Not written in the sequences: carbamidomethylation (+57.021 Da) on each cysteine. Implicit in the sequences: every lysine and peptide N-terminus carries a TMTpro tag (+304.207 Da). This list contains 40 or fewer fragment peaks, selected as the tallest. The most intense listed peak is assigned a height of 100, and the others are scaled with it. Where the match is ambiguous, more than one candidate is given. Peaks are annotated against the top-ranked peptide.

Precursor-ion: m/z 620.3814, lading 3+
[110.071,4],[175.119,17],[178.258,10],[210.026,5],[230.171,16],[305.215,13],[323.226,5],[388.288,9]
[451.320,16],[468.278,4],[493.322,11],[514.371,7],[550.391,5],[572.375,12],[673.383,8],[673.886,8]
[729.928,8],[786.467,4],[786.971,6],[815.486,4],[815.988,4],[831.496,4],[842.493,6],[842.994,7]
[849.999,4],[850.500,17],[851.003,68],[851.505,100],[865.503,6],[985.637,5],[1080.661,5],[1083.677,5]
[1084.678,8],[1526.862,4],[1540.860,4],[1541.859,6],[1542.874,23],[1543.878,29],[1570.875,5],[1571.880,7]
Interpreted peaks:
175.119: y(1)+
514.371: y(4)+
831.496: y(7)+
468.278: b(1)+
673.383: b(6)++
729.928: b(7)++
786.467: b(8)++
305.215: cleaved tag
673.886: b(6)++ 13C
786.971: b(8)++ 13C
Candidates, best first:
* YQKSTELLIR: strong
Modifications: only the fixed ones; Formula: C72[13C]14H145N17[15N]4O23; Mass error: +2.7 ppm; Explained intensity: 16%; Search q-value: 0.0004; Neutral mass: 1858.122 Da

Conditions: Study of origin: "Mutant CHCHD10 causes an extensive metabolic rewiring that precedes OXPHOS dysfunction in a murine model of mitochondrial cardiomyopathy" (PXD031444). The specimen is from Mus musculus. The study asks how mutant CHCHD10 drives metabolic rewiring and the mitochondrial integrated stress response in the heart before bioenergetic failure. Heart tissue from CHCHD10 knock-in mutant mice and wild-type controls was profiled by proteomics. The sample: material: heart. Peptides were produced with trypsin as the protease. Tandem mass spectra were obtained on Orbitrap Fusion Lumos by means of HCD fragmentation.